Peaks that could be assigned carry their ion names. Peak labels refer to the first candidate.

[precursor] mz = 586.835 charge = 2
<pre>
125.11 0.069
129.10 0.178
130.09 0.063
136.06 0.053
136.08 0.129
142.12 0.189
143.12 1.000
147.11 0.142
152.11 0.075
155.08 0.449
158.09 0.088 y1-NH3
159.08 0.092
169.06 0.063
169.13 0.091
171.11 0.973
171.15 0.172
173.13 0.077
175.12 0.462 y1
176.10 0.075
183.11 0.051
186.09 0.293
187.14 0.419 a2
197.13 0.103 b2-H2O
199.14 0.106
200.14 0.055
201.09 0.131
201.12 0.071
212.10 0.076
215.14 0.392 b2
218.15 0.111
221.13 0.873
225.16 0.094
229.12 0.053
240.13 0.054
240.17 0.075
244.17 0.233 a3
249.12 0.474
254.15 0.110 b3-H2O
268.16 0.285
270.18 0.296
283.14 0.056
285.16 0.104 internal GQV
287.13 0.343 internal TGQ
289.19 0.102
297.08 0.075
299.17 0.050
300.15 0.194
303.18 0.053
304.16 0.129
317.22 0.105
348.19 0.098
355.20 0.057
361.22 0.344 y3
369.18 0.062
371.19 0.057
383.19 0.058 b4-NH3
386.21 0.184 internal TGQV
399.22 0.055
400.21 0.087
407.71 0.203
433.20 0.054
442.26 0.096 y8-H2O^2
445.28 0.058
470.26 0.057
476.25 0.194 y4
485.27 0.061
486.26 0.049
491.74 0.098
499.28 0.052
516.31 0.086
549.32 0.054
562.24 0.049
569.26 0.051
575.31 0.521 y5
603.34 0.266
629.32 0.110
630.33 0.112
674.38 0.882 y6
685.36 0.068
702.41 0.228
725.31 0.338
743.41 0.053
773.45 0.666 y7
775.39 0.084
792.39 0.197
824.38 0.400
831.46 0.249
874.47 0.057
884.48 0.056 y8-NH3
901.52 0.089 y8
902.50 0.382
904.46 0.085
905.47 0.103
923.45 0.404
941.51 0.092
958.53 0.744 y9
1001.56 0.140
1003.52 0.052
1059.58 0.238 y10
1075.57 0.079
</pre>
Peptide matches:
1. LTGQVVVDSVR 99%
Modifications: none | Molecular formula: C50H89N15O17 | From protein: 2,5-diketo-D-gluconate reductase B (dkgB, Q1LCA3) | Residues: 13-23 | Protein's organism: Cupriavidus metallidurans | Observed mass: 1171.655 Da

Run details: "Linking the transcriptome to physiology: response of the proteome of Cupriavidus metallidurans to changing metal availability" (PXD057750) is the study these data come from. Species of origin: Cupriavidus metallidurans CH34. Sample conditions: medium: Tris-buffered mineral salt medium with sodium gluconate. Digestion enzyme: trypsin. The instrument was Orbitrap Exploris 480, and the fragmentation method was HCD.